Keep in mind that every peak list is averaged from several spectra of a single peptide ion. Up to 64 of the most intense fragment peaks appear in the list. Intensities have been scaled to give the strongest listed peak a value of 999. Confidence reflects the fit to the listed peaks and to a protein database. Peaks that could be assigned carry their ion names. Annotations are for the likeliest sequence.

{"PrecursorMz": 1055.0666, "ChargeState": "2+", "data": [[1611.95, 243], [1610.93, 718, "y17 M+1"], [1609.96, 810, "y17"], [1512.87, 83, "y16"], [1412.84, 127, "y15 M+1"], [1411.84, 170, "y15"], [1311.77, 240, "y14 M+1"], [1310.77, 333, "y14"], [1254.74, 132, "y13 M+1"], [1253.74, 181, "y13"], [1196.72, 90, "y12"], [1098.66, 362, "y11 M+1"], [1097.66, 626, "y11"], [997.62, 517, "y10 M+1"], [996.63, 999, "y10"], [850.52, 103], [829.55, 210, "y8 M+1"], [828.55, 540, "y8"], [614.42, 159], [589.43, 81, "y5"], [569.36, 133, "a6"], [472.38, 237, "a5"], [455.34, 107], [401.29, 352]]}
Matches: {"VMVGLPTTGGVTPAPAAEAELK": "fairly confident"}
Modified residues: none; Molecular formula: C93H157N23O30S; Calculated monoisotopic mass: 2108.1187 Da; Backbone bonds with an ion: 10 of 21; Stretches of unproven order: V1-L5, P13-A14, P15-A17, E18-K22

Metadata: The specimen is from Zea mays. Acquired with HCD fragmentation. Fragment m/z values are accurate only to about 0.5.